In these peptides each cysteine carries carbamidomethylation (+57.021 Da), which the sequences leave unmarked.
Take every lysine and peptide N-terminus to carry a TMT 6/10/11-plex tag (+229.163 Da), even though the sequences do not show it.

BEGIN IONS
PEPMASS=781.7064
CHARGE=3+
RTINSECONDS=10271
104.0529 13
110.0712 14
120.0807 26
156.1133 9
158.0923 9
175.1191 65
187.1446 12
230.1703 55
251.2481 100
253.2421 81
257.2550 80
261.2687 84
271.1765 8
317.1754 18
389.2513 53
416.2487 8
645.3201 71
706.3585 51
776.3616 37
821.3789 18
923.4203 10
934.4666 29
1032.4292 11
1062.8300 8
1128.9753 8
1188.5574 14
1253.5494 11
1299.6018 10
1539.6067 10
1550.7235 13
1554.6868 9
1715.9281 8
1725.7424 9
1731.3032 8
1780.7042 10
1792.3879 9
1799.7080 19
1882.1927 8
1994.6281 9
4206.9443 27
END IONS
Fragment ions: 175.12 = y1, 389.25 = y3, 706.36 = y6, 821.38 = y7, 934.47 = y8, 416.25 = b1, 645.32 = b3, 776.36 = b4, 923.42 = b5, 1253.55 = b8, 158.09 = y1-NH3, 271.18 = y2-NH3, 1188.56 = y10-NH3, 1550.72 = y13-NH3, 104.05 = M immonium, 120.08 = F immonium, 230.17 = cleaved tag
Sequences that fit:
- WNDMFSQDRLDAMDTLR (firm)
Theoretical neutral mass: 2342.0986 Da; Mass error: -0.5 ppm; Intensity explained: 47%; Measured neutral mass: 2342.097 Da; Stretches of unproven order: N2-D3, S6-D8, A12-D14, T15-L16

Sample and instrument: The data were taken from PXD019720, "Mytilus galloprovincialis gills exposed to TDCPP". Source species: Mytilus galloprovincialis. Experimental condition: run type: fraction series; material: gills; mixed conditions: control, solvent control (acetone) and TDCPP 10 µg/L at 7 and 28 days; extract: high pH reversed-phase peptide fraction; fraction: fraction 5. Proteins were proteolysed with trypsin. The data come from LTQ Orbitrap Elite.